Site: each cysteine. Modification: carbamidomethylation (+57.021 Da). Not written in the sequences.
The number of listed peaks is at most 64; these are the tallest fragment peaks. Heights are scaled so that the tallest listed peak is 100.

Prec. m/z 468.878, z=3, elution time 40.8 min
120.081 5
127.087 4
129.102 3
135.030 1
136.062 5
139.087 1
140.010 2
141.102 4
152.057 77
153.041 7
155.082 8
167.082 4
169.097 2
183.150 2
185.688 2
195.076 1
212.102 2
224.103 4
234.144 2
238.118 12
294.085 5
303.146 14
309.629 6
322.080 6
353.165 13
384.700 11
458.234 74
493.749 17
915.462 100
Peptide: GPS(+79.97)PAPLHQHHF
Est. probability: 0.99
Close rivals: none close
Modifications: phosphorylation on S3
Elemental formula: C61H86N19O18P
Calculated monoisotopic mass: 1403.6136 Da
Share of listed intensity explained: 65%
Bonds covered: 6 of 11
Source protein: LIM domain-containing protein 1 (Limd1, Q9QXD8)
Protein positions: 657-668
Order not shown by the fragments: G1-P2, P6-L7, H8-H10, H11-F12
Fragment matches:
120.081 5 Imm-F
127.087 4 a2+
129.102 3 none
135.030 1 none
136.062 5 none
139.087 1 none
140.010 2 none
141.102 4 internal PA-CO
152.057 77 none
153.041 7 none
155.082 8 b2+
167.082 4 none
169.097 2 internal PA
183.150 2 none
185.688 2 none
195.076 1 none
212.102 2 none
224.103 4 b3-H3PO4+
234.144 2 none
238.118 12 none
294.085 5 a3+
303.146 14 y2+
309.629 6 none
322.080 6 b3+
353.165 13 y5++
384.700 11 none
458.234 74 y7++
493.749 17 y8++
915.462 100 y7+

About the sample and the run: Biological source: Mus musculus. Digestion was done with trypsin. Data acquired on Q Exactive Plus.